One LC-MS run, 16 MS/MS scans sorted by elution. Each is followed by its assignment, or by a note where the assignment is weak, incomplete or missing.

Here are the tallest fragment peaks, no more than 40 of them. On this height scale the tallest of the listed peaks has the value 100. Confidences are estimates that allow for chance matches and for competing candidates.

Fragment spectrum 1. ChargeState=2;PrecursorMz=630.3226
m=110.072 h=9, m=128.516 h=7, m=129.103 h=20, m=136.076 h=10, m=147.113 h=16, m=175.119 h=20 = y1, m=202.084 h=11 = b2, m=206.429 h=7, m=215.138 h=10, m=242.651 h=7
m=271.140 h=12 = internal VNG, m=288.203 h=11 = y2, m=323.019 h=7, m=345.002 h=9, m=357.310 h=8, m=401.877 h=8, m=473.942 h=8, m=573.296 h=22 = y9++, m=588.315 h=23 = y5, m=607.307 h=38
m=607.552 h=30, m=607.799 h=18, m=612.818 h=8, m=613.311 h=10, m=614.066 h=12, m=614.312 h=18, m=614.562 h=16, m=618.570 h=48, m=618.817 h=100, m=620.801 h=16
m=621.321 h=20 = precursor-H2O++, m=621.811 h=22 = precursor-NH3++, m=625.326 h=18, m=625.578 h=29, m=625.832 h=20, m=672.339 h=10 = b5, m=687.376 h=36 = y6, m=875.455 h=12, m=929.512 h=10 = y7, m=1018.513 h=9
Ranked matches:
* NSEK(gg)VNGEIR (0.90)
Order not shown by the fragments: N6-E8

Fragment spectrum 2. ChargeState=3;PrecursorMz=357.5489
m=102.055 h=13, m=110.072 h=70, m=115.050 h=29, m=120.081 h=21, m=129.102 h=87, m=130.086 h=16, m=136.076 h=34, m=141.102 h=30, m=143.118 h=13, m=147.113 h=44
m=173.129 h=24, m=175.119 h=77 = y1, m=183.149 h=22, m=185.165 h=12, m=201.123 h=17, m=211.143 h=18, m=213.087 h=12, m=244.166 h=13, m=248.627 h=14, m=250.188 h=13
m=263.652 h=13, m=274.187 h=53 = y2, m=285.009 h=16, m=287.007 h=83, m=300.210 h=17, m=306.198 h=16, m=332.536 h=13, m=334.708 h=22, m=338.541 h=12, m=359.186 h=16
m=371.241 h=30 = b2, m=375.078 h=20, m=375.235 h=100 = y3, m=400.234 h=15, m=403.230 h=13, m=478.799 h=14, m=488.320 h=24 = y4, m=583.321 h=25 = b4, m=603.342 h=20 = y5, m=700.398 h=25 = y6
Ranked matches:
* KK(gg)PDLTVR (0.90)
* K(gg)KPDLTVR (0.10)
Order not shown by the fragments: K1-K2

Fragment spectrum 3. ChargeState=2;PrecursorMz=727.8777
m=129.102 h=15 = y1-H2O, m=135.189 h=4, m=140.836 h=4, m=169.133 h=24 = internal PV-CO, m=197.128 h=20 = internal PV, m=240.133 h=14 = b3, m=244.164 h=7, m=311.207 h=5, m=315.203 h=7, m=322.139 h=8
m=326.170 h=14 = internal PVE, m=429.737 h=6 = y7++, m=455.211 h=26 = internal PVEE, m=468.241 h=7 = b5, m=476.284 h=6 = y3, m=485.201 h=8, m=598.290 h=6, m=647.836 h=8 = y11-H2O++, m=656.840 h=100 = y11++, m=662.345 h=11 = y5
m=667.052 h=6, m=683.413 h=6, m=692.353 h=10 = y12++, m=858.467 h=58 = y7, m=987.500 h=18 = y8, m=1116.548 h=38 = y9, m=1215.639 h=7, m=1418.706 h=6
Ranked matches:
* AAPVEEPVGEK(gg)SK (0.98)
Order not shown by the fragments: P7-V8, G9-E10, K11-K13

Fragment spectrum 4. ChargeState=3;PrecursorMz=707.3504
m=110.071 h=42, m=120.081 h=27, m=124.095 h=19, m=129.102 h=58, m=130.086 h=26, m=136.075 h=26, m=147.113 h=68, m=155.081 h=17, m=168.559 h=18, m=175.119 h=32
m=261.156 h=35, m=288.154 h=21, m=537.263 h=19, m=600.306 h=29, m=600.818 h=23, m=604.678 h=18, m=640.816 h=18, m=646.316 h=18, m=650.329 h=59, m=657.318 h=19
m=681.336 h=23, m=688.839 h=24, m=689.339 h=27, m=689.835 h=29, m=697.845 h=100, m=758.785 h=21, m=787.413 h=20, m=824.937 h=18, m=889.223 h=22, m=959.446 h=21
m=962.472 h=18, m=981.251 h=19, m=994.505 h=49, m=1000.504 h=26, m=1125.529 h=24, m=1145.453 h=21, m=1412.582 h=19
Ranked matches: no confident match

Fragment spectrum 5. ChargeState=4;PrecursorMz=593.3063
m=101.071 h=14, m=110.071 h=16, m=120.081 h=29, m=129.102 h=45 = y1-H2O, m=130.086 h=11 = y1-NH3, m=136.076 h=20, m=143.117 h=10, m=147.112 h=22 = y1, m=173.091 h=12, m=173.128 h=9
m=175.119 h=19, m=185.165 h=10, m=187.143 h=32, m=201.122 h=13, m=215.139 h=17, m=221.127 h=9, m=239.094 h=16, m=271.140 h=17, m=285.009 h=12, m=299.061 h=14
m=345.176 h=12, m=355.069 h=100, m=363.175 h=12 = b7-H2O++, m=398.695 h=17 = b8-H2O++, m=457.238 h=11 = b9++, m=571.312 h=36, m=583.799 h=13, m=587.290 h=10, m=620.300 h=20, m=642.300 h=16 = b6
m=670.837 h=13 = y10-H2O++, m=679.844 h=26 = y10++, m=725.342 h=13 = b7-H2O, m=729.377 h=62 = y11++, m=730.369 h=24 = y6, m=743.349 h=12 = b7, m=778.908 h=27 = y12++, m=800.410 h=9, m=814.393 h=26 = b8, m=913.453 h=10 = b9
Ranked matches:
* KGETPETAVVEEKK(gg)PEVEEK (0.50)
* KGETPETAVVEEK(gg)KPEVEEK (0.35)

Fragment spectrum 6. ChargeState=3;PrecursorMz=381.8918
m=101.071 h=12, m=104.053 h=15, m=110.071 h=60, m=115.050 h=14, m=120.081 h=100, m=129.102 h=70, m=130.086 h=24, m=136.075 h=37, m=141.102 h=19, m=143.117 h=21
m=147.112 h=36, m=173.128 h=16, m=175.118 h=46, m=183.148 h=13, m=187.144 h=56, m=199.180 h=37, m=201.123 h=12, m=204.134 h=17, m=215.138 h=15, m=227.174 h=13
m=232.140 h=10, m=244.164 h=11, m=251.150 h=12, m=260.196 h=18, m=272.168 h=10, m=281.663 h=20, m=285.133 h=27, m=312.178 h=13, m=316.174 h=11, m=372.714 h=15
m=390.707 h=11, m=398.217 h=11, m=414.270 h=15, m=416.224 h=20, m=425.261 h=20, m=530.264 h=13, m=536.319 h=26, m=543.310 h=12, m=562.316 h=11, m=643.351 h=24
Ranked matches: no confident match

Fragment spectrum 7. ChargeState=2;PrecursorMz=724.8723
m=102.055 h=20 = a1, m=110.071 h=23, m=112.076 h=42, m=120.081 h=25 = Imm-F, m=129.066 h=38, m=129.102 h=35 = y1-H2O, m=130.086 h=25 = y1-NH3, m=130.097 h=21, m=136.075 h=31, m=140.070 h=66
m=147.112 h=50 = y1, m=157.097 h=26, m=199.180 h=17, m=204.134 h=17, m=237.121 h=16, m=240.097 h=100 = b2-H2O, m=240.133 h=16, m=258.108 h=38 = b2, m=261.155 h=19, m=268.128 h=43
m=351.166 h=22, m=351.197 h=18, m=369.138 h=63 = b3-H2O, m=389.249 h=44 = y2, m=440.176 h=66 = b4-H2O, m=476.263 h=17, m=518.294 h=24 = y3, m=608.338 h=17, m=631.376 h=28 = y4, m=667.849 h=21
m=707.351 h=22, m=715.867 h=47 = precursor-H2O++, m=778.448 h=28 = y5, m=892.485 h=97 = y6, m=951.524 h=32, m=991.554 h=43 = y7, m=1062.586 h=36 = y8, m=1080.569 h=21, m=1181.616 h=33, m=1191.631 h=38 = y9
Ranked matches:
* EQEAVNFLEK(gg)K (0.99)
Order not shown by the fragments: E1-Q2

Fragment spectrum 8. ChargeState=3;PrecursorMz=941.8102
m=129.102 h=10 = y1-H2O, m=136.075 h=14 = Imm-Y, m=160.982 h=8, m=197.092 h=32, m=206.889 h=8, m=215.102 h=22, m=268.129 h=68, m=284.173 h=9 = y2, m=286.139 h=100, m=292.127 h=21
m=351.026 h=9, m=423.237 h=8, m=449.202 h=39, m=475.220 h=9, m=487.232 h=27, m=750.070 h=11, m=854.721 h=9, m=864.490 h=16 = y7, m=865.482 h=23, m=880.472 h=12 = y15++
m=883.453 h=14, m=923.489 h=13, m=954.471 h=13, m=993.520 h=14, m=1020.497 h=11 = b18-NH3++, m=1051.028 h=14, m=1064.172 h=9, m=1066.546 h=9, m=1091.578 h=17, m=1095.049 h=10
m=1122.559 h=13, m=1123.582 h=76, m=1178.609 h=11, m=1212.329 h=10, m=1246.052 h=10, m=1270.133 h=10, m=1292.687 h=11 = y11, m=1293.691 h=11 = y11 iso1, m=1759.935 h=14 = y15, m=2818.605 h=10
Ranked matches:
* (ac)-MATAYQPMKPGK(gg)AGLEEPLEQIHK (0.90)
Order not shown by the fragments: M1-K9, P10-A13, G14-E17, P18-I22, H23-K24

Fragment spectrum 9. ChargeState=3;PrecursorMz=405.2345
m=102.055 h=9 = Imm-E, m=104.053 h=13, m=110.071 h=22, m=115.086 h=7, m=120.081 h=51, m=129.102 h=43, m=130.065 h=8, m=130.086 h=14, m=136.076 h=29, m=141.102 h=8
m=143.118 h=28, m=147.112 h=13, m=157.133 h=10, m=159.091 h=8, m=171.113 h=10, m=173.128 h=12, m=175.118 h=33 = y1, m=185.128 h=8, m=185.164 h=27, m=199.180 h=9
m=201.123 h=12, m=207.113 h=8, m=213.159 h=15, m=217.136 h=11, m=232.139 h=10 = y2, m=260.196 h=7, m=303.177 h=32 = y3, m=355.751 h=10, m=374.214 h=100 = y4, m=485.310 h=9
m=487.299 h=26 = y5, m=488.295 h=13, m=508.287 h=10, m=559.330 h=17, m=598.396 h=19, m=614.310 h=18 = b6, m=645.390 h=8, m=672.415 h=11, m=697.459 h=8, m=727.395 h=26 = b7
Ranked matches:
* GKDLAELIAAGR (0.95)
Order not shown by the fragments: G1-E6

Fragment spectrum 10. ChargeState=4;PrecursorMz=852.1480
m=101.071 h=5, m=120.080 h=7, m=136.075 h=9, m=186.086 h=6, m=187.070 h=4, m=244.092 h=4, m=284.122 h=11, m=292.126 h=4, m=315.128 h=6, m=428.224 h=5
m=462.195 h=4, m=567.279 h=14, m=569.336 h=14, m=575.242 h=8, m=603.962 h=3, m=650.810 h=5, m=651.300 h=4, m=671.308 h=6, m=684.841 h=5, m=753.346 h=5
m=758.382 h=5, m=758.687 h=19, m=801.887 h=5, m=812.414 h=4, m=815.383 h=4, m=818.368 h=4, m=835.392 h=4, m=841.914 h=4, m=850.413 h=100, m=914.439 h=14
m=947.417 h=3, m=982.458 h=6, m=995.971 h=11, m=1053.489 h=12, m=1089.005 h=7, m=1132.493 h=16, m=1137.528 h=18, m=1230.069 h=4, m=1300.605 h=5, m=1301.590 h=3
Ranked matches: none found

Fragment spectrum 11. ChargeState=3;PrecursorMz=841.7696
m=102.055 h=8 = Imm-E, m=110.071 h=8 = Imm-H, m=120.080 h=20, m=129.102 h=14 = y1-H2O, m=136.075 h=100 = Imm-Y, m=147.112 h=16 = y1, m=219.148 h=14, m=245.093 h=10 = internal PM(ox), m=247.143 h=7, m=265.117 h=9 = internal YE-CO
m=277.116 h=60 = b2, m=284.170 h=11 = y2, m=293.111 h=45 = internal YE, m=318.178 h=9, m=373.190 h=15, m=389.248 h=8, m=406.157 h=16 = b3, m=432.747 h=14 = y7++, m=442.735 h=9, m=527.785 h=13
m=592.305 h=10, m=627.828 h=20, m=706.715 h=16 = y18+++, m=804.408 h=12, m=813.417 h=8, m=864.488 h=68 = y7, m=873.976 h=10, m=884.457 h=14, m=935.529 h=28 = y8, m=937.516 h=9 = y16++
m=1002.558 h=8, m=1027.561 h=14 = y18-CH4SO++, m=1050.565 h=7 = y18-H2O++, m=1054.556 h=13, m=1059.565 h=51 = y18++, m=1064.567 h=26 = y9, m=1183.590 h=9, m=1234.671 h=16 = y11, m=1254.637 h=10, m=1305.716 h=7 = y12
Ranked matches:
* (ac)-AYEPM(ox)K(gg)PTKAGLEAPLEQIHK (0.55)
* (ac)-AYEPM(ox)KPTK(gg)AGLEAPLEQIHK (0.45)

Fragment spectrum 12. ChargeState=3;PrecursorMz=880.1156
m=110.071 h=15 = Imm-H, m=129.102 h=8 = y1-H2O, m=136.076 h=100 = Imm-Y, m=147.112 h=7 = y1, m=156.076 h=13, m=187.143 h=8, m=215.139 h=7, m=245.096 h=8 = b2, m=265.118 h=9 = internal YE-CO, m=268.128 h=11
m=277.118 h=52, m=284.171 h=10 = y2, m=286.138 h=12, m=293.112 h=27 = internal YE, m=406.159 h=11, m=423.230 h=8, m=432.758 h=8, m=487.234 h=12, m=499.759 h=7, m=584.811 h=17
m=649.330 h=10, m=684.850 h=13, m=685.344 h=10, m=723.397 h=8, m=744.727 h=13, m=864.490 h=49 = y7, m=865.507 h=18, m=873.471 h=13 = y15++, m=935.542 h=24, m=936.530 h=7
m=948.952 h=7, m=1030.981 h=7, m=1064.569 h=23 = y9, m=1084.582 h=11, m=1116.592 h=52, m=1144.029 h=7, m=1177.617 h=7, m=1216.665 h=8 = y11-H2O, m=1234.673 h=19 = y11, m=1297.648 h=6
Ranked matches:
* (ac)-MAYEPMKPTK(gg)AGLEAPLEQIHK (0.85)
Order not shown by the fragments: M1-A2, Y3-K7, P8-A11, G12-L13, E14-A15, P16-I20

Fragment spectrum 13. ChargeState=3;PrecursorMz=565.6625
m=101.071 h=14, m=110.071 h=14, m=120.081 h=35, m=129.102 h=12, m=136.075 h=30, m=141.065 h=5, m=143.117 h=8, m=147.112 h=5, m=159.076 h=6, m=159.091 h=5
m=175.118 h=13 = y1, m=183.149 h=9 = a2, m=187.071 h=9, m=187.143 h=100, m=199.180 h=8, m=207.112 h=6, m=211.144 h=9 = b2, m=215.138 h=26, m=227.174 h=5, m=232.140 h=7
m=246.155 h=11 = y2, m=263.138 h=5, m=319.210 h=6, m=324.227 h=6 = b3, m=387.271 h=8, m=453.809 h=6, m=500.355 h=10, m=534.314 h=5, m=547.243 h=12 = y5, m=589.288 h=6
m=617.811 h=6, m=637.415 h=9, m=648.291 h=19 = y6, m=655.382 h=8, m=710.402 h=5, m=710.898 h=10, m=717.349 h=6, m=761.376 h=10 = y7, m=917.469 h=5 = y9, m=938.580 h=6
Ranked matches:
* LPILVK(gg)GVLTGEDAR (0.99)
Order not shown by the fragments: L1-P2, L4-K6, G7-V8, G11-D13

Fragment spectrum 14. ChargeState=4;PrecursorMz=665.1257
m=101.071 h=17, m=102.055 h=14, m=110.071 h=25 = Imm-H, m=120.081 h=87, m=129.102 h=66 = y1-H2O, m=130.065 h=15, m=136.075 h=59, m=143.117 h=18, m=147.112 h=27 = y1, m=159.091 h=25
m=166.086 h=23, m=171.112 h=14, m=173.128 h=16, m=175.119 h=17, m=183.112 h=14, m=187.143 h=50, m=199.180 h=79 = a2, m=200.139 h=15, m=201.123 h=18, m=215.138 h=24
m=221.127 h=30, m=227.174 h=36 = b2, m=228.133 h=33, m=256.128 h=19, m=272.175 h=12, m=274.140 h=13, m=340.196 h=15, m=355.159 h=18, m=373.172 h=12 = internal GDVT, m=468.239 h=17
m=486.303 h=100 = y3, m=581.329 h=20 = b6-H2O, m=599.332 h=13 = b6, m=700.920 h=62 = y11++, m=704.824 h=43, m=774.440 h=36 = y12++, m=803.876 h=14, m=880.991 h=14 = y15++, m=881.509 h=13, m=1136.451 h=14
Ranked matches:
* LLGDVTIANGGVM(ox)PNIHNLLLPK(gg)K (0.90)
Order not shown by the fragments: G3-T6, I7-N9, G10-V12, P14-L21, P22-K23

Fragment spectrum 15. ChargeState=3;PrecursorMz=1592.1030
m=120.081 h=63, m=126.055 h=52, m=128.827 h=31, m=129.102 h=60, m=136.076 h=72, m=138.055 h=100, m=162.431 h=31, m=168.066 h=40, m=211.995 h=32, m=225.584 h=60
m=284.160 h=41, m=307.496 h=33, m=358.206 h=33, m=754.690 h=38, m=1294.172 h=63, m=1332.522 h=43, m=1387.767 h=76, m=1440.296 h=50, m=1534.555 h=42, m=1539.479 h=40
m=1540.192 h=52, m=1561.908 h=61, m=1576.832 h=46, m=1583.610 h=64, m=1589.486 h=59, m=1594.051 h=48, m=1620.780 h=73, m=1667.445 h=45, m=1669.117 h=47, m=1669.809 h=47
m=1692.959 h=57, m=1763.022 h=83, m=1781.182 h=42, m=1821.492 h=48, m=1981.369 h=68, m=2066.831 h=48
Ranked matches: no peptide assigned

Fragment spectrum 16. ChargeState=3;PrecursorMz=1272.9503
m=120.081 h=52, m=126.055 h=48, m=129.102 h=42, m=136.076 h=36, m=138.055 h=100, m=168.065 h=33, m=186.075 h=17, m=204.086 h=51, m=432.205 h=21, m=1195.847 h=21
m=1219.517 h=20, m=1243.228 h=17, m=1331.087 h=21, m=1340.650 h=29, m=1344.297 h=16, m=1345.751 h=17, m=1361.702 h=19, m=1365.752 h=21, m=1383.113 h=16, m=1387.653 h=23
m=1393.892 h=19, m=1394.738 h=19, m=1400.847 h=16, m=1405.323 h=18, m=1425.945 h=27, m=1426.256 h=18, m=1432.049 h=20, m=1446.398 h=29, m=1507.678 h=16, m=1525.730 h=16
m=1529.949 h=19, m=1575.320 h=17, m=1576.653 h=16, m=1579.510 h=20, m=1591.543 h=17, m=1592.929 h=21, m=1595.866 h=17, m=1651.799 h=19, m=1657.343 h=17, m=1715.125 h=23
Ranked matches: no confident match

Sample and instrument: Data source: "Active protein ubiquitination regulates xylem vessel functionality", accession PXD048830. The sample was sourced from Arabidopsis thaliana. Sample conditions: material: seedling; treatment: dexamethasone (DEX); dose: 10 uM; time: 6 h; medium: Murashige and Skoog medium; extract: ubiquitin remnant (K-ε-GG) peptide immunoprecipitation. Digestion: trypsin. Measured on Q Exactive Plus (HCD).